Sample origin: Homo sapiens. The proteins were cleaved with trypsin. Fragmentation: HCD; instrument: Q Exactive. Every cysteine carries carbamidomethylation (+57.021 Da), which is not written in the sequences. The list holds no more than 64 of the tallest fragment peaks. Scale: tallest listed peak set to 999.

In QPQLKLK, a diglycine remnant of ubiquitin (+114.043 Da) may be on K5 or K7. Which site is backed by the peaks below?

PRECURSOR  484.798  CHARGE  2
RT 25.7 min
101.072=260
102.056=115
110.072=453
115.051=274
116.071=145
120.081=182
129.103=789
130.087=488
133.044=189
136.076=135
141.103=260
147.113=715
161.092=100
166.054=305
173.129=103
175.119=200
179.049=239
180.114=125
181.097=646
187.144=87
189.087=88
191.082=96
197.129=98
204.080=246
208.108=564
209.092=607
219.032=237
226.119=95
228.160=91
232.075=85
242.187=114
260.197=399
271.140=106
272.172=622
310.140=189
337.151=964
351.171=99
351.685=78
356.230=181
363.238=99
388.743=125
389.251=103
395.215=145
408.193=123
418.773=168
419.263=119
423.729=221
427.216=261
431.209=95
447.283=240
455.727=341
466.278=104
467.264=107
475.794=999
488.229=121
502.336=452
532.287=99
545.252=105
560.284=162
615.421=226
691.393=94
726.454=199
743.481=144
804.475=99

It is on K5, making the peptide QPQLK[GG]LK. The modification must be on K5, not on K7, to fit y1 at 147.113 and y2 at 260.197.

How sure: secure
Identified fragments:
101.072 → a1
129.103 → y1-H2O
130.087 → y1-NH3
147.113 → y1
208.108 → b2-H2O
209.092 → b2-NH3
226.119 → b2
242.187 → y2-H2O
260.197 → y2
337.151 → b3-NH3
356.230 → int. LK[GG]
467.264 → b4
475.794 → prec-H2O 2+
502.336 → y3
615.421 → y4
691.393 → b5-H2O
726.454 → y5-NH3
743.481 → y5
804.475 → b6-H2O